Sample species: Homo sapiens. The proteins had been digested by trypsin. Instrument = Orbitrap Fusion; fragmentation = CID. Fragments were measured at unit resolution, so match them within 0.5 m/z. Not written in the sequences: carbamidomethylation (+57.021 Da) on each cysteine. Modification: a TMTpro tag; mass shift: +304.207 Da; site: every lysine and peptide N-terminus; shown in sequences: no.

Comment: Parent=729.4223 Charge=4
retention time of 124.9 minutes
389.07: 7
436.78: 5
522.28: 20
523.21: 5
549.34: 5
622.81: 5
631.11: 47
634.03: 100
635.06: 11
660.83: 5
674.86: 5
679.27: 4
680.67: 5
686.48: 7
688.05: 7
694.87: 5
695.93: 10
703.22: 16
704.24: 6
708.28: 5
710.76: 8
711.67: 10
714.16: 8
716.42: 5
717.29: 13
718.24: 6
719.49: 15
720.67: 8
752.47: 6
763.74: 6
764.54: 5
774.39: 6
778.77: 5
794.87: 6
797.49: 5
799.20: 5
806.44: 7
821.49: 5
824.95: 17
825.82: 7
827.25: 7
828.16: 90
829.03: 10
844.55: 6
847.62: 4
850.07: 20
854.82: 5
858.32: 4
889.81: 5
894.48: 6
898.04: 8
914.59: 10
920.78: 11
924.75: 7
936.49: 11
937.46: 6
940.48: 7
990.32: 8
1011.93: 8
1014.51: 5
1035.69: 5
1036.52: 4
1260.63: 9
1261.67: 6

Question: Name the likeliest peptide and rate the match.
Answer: LFVAVKPYQPQVDGEIPLHR
Confidence: high, 99%

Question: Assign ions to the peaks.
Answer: 522.28: y4, 523.21: y4 13C, 631.11: y11²⁺, 634.03: b6²⁺, 694.87: y12²⁺, 717.29: b4-H2O, 718.24: b4-H2O 13C, 821.49: y7, 824.95: y14²⁺, 828.16: b9²⁺, 914.59: b19³⁺, 936.49: y8, 937.46: y8 13C, 990.32: b12²⁺, 1035.69: y9, 1260.63: y11, 1261.67: y11 13C

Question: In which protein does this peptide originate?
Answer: SH3 and multiple ankyrin repeat domains protein 2 (SHANK2, Q9UPX8), residues 530 to 549.

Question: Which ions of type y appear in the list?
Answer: y4, y7, y8, y9, y11, y12 and y14.